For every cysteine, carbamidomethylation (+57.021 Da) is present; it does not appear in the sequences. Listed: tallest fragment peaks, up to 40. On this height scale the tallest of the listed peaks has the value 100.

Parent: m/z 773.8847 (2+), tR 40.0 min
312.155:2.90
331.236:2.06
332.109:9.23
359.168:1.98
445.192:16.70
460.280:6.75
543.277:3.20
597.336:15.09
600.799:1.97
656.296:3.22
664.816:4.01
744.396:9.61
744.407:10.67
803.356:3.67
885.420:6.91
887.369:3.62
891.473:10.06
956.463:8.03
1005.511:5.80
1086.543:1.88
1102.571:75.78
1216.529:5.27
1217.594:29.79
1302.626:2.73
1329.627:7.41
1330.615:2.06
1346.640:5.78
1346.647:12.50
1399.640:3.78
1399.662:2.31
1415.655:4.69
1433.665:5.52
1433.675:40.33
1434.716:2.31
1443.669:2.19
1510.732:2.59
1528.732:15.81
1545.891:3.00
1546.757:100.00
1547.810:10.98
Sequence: ISEDPNFFHELAK [99%]
Modifications: none; Formula: C71H103N17O22; Calculated monoisotopic mass: 1545.7464 Da; Mass error: +5.5 ppm; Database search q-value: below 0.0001; Protein's organism: Chryseobacterium nematophagum; Stretches of unproven order: A12-K13
Interpreted peaks: 312.155 (b3-H2O), 331.236 (y3), 332.109 (internal SED), 445.192 (b4), 460.280 (y4), 543.277 (y9-NH3^2), 597.336 (y5), 600.799 (y10-NH3^2), 656.296 (b6), 664.816 (y11-H2O^2), 744.407 (y6), 803.356 (b7), 891.473 (y7), 1005.511 (y8), 1102.571 (y9), 1216.529 (b10), 1217.594 (y10), 1329.627 (b11), 1346.640 (y11), 1415.655 (y12-H2O), 1433.665 (y12), 1546.757 (precursor)

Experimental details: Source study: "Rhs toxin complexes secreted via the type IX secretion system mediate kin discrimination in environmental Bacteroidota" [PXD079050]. The biological material was derived from Chryseobacterium nematophagum. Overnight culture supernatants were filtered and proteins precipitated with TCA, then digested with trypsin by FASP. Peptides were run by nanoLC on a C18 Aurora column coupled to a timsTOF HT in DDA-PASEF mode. Recorded for this sample: material: culture supernatant (secreted proteins); time: overnight culture; extract: TCA precipitation. enzyme=trypsin. The experiment used timsTOF HT as its mass spectrometer.